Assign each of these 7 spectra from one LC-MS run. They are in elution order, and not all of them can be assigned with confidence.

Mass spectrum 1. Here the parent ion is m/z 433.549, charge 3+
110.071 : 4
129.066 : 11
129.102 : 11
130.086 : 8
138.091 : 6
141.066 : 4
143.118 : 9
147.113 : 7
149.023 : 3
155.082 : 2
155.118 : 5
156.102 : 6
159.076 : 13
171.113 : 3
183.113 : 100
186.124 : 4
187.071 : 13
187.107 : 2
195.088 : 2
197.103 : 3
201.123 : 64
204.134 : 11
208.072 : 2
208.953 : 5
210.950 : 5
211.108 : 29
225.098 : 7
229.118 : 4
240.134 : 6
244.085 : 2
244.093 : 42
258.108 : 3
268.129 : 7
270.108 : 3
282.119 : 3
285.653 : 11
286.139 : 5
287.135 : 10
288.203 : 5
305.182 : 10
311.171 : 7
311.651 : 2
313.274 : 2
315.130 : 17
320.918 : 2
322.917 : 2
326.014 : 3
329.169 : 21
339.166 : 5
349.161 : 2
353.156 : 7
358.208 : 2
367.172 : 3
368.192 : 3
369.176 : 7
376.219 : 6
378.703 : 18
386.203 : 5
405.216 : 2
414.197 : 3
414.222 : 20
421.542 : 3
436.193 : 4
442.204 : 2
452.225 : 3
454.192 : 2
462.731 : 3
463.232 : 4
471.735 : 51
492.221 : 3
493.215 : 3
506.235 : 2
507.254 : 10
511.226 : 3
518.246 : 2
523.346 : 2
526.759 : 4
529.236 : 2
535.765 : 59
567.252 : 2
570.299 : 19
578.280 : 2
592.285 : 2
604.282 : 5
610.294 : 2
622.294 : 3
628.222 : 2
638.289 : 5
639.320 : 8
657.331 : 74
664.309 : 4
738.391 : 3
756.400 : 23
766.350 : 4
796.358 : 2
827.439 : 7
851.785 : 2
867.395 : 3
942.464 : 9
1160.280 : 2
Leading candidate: EVGADAVSHGATGK [0.99]
Explained intensity: 73%
From protein: argininosuccinate synthase (CHLRE_09g416050v5, A8J506)
Annotation:
m/z 147.113: y1
m/z 204.134: y2
m/z 305.182: y3
m/z 376.219: y4
m/z 570.299: y6
m/z 285.653: y6^2+
m/z 657.331: y7
m/z 329.169: y7^2+
m/z 756.400: y8
m/z 378.703: y8^2+
m/z 827.439: y9
m/z 414.222: y9^2+
m/z 942.464: y10
m/z 471.735: y10^2+
m/z 507.254: y11^2+
m/z 535.765: y12^2+
m/z 229.118: b2
m/z 286.139: b3
m/z 129.102: y1-H2O
m/z 130.086: y1-NH3
m/z 186.124: y2-H2O
m/z 187.107: y2-NH3
m/z 358.208: y4-H2O
m/z 639.320: y7-H2O
m/z 738.391: y8-H2O
m/z 405.216: y9-H2O^2+
m/z 462.731: y10-H2O^2+
m/z 526.759: y12-H2O^2+
m/z 211.108: b2-H2O
m/z 268.129: b3-H2O
m/z 339.166: b4-H2O
m/z 454.192: b5-H2O
m/z 201.123: a2
m/z 129.066: internal GA
m/z 141.066: internal TG-H2O
m/z 143.118: internal AV-CO
m/z 159.076: internal TG
m/z 171.113: internal AV
m/z 187.071: internal AD
m/z 195.088: internal HG
m/z 197.103: internal SH-CO
m/z 225.098: internal SH
m/z 244.093: internal GAD
m/z 258.108: internal ADA
m/z 282.119: internal SHG
m/z 287.135: internal GATG
m/z 315.130: internal GADA
m/z 353.156: internal SHGA
m/z 367.172: internal HGAT
m/z 110.071: imm. H
m/z 463.232: y10-H2O^2+ 13C

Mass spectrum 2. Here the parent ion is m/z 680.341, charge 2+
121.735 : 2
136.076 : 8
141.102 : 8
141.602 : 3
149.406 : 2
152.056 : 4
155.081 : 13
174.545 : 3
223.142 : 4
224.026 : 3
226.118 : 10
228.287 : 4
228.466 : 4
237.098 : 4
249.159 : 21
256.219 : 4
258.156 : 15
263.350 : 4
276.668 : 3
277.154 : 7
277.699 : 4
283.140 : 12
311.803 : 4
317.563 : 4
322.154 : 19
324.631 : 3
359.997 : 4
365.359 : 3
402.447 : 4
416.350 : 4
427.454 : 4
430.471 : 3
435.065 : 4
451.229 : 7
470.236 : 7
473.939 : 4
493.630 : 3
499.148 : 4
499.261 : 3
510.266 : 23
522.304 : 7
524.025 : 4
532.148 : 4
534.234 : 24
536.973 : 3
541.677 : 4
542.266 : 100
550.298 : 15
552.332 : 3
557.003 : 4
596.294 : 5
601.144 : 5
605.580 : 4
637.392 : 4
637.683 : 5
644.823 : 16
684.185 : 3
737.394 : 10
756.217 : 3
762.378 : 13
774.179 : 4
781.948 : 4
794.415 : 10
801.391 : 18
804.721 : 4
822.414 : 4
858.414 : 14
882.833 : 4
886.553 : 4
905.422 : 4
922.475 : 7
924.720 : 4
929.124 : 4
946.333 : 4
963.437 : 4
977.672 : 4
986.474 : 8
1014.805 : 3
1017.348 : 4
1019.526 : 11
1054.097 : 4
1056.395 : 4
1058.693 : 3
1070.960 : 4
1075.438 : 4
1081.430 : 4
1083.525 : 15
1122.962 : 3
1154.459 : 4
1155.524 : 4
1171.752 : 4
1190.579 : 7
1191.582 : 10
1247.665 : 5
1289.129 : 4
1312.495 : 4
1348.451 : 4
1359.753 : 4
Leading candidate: YLPGAGPAVPDM[+15.9949]R [0.99]
Explained intensity: 50%
From protein: tRNA (guanine(26)-N(2))-dimethyltransferase (CHLRE_10g422000v5, A0A2K3D992)
Annotation:
m/z 322.154: y2
m/z 534.234: y4
m/z 801.391: y7
m/z 858.414: y8
m/z 986.474: y10
m/z 1083.525: y11
m/z 542.266: y11^2+
m/z 277.154: b2
m/z 258.156: y2-CH4SO
m/z 470.236: y4-CH4SO
m/z 737.394: y7-CH4SO
m/z 794.415: y8-CH4SO
m/z 922.475: y10-CH4SO
m/z 1019.526: y11-CH4SO
m/z 510.266: y11-CH4SO^2+
m/z 249.159: a2
m/z 226.118: internal PGA
m/z 283.140: internal PGAG
m/z 451.229: internal PGAGPA
m/z 136.076: imm. Y

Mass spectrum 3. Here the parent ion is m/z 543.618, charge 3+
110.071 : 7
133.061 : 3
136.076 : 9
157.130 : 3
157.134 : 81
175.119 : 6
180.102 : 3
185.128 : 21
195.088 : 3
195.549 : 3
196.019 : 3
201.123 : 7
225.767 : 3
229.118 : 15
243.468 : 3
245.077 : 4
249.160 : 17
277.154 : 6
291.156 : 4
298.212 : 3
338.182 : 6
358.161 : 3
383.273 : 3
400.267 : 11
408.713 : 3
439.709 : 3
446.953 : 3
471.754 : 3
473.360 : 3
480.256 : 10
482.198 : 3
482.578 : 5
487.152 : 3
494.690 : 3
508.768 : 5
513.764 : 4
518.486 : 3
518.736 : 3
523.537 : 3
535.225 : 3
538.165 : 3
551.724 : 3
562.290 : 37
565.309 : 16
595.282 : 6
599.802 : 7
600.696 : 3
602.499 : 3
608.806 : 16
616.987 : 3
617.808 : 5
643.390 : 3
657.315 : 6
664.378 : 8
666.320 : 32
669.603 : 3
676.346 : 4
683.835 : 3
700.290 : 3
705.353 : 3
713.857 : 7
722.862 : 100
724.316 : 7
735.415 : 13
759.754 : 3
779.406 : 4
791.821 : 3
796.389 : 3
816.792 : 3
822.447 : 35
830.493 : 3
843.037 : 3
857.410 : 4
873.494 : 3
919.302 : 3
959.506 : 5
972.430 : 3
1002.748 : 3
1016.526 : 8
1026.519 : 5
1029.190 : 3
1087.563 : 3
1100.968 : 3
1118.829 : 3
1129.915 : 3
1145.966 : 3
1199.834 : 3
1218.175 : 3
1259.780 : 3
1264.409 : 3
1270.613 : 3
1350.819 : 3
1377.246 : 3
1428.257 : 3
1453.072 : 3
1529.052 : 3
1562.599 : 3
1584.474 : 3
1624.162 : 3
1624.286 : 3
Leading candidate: AILDEAGHSAVQVYR [0.99]
Explained intensity: 62%
Annotation:
m/z 175.119: y1
m/z 338.182: y2
m/z 565.309: y4
m/z 664.378: y5
m/z 735.415: y6
m/z 822.447: y7
m/z 959.506: y8
m/z 480.256: y8^2+
m/z 1016.526: y9
m/z 508.768: y9^2+
m/z 1087.563: y10
m/z 608.806: y11^2+
m/z 666.320: y12^2+
m/z 722.862: y13^2+
m/z 779.406: y14^2+
m/z 185.128: b2
m/z 298.212: b3
m/z 599.802: y11-H2O^2+
m/z 657.315: y12-H2O^2+
m/z 713.857: y13-H2O^2+
m/z 157.134: a2
m/z 195.088: internal GH
m/z 201.123: internal LD-CO
m/z 229.118: internal LD
m/z 245.077: internal DE
m/z 358.161: internal LDE
m/z 110.071: imm. H
m/z 136.076: imm. Y

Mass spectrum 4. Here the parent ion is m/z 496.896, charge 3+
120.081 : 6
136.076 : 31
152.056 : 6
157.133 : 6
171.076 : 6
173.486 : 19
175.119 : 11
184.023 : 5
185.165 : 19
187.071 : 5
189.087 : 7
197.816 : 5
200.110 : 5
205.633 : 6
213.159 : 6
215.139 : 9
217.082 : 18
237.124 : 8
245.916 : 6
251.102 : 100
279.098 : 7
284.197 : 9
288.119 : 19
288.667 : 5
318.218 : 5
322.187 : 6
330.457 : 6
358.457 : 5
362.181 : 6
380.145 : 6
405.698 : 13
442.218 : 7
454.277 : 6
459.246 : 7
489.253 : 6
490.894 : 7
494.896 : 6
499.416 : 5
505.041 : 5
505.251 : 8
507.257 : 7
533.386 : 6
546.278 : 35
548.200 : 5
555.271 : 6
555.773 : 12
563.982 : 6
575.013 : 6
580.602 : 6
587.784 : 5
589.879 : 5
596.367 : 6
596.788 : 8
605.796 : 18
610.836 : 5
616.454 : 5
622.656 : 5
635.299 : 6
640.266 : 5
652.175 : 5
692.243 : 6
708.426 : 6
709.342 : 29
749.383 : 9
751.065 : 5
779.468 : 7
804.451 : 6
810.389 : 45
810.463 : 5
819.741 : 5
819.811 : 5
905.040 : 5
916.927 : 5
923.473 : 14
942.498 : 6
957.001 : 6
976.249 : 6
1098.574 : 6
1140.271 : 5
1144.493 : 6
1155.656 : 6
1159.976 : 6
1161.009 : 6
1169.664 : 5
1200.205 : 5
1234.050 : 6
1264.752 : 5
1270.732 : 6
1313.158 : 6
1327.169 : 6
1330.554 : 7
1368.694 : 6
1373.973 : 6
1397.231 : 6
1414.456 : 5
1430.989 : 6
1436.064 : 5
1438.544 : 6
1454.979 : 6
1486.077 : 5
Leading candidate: DYTDALTYSHFR [0.99]
Explained intensity: 47%
From protein: Heat shock protein 90B (HSP90B, A0A220IUF1)
Annotation:
m/z 175.119: y1
m/z 322.187: y2
m/z 459.246: y3
m/z 546.278: y4
m/z 709.342: y5
m/z 810.389: y6
m/z 405.698: y6^2+
m/z 923.473: y7
m/z 555.271: y9^2+
m/z 605.796: y10^2+
m/z 279.098: b2
m/z 380.145: b3
m/z 442.218: y3-NH3
m/z 596.788: y10-H2O^2+
m/z 548.200: b5-H2O
m/z 251.102: a2
m/z 490.894: precursor-H2O^3+
m/z 187.071: internal DA
m/z 189.087: internal TD-CO
m/z 215.139: internal LT
m/z 217.082: internal TD
m/z 288.119: internal TDA
m/z 120.081: imm. F
m/z 136.076: imm. Y

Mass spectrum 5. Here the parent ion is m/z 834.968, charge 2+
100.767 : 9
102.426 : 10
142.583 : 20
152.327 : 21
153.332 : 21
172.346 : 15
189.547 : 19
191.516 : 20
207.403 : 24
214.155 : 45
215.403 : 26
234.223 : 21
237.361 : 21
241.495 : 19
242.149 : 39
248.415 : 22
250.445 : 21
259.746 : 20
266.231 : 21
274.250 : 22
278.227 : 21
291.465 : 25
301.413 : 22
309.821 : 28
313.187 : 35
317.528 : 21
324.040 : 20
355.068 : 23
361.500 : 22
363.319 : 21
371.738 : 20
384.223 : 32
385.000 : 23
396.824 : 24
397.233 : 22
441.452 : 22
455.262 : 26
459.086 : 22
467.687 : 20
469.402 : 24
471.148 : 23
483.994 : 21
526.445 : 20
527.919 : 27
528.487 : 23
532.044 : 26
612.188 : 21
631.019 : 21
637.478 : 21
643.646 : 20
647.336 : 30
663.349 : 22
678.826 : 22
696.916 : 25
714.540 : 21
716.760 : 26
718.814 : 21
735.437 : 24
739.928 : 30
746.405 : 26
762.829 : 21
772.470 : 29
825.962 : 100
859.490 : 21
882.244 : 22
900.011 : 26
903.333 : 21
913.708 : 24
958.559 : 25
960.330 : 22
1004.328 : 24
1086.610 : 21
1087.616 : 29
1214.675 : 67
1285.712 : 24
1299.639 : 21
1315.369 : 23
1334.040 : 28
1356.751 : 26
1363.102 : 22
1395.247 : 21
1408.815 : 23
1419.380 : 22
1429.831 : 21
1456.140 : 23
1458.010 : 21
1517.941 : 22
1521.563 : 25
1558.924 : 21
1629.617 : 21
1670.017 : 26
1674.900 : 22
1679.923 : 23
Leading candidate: LQAAAGAGAVLVSGNELK [0.50]; or QLAAAGAGAVLVSGNELK [0.25]
The order of two neighbouring residues is in doubt.
Annotation (first sequence):
m/z 647.336: y6
m/z 746.405: y7
m/z 859.490: y8
m/z 958.559: y9
m/z 1086.610: y11
m/z 1214.675: y13
m/z 1285.712: y14
m/z 1356.751: y15
m/z 242.149: b2
m/z 313.187: b3
m/z 384.223: b4
m/z 455.262: b5
m/z 214.155: a2
m/z 825.962: precursor-H2O^2+
m/z 1087.616: y11 13C

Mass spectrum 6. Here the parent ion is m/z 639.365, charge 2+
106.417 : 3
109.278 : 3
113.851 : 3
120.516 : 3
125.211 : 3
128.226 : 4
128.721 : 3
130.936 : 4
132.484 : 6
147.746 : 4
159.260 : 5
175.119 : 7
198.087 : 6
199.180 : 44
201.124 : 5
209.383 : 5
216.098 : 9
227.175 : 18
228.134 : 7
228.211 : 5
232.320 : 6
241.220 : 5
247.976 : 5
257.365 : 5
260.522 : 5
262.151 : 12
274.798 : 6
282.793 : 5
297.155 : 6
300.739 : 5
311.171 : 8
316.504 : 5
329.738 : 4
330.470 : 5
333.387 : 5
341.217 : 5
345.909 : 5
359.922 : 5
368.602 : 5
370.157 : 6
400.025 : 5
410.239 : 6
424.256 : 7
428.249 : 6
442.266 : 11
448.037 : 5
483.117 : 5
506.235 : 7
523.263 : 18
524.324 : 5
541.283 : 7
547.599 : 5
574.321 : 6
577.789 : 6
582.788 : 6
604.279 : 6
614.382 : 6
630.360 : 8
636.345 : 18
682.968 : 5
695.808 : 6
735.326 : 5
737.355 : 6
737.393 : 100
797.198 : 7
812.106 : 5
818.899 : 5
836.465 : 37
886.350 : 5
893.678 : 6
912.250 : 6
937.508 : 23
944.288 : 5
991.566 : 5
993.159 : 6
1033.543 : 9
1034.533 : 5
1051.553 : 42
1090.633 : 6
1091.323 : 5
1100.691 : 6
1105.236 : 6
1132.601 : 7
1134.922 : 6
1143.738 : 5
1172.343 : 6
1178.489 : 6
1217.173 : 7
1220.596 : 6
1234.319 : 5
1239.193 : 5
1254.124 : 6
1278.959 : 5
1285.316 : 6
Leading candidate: ILNTVTIFNSR [0.99]
Explained intensity: 52%
From protein: PsbP C-terminal domain-containing protein (CHLRE_16g678851v5, A0A2K3CV74)
Annotation:
m/z 175.119: y1
m/z 262.151: y2
m/z 523.263: y4
m/z 636.345: y5
m/z 737.393: y6
m/z 836.465: y7
m/z 937.508: y8
m/z 1051.553: y9
m/z 227.175: b2
m/z 341.217: b3
m/z 442.266: b4
m/z 506.235: y4-NH3
m/z 1033.543: y9-H2O
m/z 1034.533: y9-NH3
m/z 424.256: b4-H2O
m/z 199.180: a2
m/z 630.360: precursor-H2O^2+
m/z 198.087: internal NT-H2O
m/z 201.124: internal TV
m/z 216.098: internal NT
m/z 228.134: internal LN
m/z 428.249: internal LNTV

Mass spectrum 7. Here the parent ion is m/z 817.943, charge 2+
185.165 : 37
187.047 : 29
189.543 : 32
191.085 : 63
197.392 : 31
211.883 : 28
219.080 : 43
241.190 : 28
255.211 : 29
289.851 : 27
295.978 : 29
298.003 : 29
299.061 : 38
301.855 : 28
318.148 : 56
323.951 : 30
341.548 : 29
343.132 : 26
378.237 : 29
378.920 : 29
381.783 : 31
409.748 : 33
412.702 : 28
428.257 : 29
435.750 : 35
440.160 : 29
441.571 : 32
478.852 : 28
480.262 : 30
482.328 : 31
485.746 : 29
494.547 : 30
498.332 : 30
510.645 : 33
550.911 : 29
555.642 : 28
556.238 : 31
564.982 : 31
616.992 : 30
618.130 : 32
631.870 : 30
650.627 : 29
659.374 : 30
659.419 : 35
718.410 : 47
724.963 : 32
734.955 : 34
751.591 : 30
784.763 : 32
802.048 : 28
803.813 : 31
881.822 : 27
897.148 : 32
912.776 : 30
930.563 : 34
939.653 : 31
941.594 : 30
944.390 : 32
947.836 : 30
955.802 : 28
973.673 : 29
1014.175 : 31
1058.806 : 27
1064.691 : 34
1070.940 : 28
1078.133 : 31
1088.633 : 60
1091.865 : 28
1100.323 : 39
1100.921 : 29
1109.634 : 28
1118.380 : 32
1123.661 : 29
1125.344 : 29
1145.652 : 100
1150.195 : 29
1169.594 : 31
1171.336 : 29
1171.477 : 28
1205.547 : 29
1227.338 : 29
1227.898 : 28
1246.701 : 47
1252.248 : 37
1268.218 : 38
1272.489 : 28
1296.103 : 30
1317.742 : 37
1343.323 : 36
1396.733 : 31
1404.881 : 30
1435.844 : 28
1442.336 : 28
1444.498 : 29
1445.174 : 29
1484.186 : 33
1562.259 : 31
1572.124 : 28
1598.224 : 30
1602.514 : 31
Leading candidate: SMVATGSALVNTVTGVK [0.90]
Explained intensity: 16%
From protein: diaminopimelate decarboxylase (CHLRE_01g050100v5, A8HNC0)
Annotation:
m/z 718.410: y7
m/z 930.563: y9
m/z 1088.633: y11
m/z 1145.652: y12
m/z 1246.701: y13
m/z 1317.742: y14
m/z 659.374: y14^2+
m/z 219.080: b2
m/z 318.148: b3
m/z 191.085: a2

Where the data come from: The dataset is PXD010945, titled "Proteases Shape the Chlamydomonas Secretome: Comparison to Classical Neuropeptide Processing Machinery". Sample from Chlamydomonas reinhardtii. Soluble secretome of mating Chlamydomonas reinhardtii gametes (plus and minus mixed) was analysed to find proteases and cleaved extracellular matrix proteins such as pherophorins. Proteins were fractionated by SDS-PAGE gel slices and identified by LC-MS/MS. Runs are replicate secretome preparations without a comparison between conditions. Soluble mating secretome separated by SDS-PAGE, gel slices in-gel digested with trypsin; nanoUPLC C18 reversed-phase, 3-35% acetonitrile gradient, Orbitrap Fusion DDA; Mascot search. The sample: material: soluble secretome of mating gametes; extract: SDS-PAGE gel slice, tryptic digest. Proteolysis: trypsin. Mass spectrometer: Orbitrap Fusion.